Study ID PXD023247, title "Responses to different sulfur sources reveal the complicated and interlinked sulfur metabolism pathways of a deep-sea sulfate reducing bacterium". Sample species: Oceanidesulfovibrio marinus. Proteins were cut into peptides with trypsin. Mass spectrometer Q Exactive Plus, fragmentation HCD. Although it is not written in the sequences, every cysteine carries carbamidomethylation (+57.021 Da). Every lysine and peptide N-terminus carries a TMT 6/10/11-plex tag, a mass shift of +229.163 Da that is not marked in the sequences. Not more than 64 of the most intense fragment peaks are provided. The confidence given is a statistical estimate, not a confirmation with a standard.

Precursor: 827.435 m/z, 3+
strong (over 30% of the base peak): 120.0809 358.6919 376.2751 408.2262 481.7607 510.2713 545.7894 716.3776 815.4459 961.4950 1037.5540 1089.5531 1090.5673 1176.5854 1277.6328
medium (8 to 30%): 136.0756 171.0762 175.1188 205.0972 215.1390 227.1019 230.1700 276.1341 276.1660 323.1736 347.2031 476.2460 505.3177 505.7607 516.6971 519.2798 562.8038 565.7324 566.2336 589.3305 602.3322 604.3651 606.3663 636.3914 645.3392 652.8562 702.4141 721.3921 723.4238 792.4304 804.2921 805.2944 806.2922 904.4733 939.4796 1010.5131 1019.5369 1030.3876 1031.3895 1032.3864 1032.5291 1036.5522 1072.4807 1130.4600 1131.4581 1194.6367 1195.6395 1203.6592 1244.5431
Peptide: ASEQAVFGALTSGAGSDLLEATR, 0.99
Mods: only the fixed ones | Explained intensity: 47% | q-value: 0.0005 | Observed mass: 2479.283 Da | Order not shown by the fragments: A1-Q4, F7-G8, S16-D17
Annotated peaks:
120.08	immonium F
175.12	y1
205.10	internal FG
215.14	internal LT
230.17	tag ion
276.13	internal FGA
276.17	y2
347.20	y3
476.25	y4
589.33	y5
645.34	b4
702.41	y6
716.38	b5
815.45	b6
904.47	y8
961.50	y9
1019.54	b8
1032.53	y10
1089.55	y11
1090.57	b9
1176.59	y12
1203.66	b10
1277.63	y13